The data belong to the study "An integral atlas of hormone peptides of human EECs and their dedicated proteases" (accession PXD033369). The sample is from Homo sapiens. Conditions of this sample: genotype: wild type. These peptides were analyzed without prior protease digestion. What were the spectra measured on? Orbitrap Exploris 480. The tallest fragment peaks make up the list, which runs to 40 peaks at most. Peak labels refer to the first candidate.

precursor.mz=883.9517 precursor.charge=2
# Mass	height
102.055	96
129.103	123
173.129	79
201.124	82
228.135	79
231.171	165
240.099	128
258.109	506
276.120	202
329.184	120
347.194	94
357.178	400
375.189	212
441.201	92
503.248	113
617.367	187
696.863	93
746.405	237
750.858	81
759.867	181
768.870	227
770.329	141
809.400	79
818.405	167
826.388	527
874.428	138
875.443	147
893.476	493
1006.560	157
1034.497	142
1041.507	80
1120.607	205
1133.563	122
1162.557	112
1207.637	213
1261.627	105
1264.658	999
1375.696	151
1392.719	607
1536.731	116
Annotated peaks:
* 102.055 = immonium E
* 173.129 = int TV-CO
* 201.124 = int TV
* 228.135 = int VQ
* 231.171 = y2
* 258.109 = b3-H2O
* 276.120 = b3
* 329.184 = int TVQ
* 347.194 = a4
* 357.178 = b4-H2O
* 375.189 = b4
* 503.248 = b5
* 617.367 = y5
* 696.863 = y12^2
* 746.405 = y6
* 759.867 = b14-H2O^2
* 768.870 = b14^2
* 809.400 = b15-H2O^2
* 818.405 = b15^2
* 874.428 = b9
* 875.443 = parent-NH3^2
* 893.476 = y7
* 1006.560 = y8
* 1120.607 = y9
* 1207.637 = y10
* 1264.658 = y11
* 1375.696 = y12-NH3
* 1392.719 = y12
* 1536.731 = b14
Peptide call: SSTVQGSNIFERTEVL
Match probability: 99%
Molecular formula: C75H123N21O28
Calculated monoisotopic mass: 1765.8846 Da
Mass error: +2.4 ppm
Bond coverage: 11 of 15
Species: Homo sapiens
Precursor neutral mass: 1765.889 Da
Residues whose order the peaks leave open: S1-T3, R12-E14